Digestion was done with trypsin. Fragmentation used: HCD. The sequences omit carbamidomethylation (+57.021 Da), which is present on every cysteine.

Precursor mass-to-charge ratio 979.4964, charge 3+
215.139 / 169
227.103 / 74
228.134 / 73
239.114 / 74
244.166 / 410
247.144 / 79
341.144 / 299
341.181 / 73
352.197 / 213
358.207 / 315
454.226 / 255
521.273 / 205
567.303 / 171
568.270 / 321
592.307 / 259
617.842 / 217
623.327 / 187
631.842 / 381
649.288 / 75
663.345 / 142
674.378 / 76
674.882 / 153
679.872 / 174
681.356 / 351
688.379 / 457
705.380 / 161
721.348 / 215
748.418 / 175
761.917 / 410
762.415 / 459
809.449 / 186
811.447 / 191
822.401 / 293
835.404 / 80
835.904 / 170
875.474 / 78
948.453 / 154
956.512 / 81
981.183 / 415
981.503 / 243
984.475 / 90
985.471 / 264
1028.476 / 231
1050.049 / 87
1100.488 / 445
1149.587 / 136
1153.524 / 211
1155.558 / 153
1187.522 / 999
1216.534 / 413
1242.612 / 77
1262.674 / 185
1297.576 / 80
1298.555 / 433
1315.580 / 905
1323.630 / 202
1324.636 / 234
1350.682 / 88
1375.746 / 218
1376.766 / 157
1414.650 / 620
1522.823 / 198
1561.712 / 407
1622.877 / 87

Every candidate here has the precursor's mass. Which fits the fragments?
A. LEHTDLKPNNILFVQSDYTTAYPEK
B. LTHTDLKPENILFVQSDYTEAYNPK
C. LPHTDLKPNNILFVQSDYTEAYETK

The peptide is LTHTDLKPENILFVQSDYTEAYNPK (B).

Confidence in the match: 99%
Identified fragments: {"y2": 244.166, "y3": 358.207, "y4": 521.273, "y5": 592.307, "y6": 721.348, "y7": 822.401, "y8": 985.471, "y9": 1100.488, "y10": 1187.522, "y11": 1315.580, "y12": 1414.650, "y13": 1561.712, "y21++": 1242.612, "b2": 215.139, "b3": 352.197, "b5": 568.270, "b6": 681.356, "b6++": 341.181, "b7": 809.449, "b10": 1149.587, "b11": 1262.674, "b11++": 631.842, "b12": 1375.746, "b12++": 688.379, "b13": 1522.823, "b13++": 761.917, "b14++": 811.447, "b15++": 875.474, "y11-H2O": 1297.576, "y11-NH3": 1298.555, "y11-H2O++": 649.288, "b6-H2O": 663.345, "b11-NH3++": 623.327, "b12-NH3++": 679.872, "int PE": 227.103, "int NI": 228.134, "int TH": 239.114, "int FV": 247.144, "int PEN": 341.144, "int PENI": 454.226, "b13++ isotope": 762.415}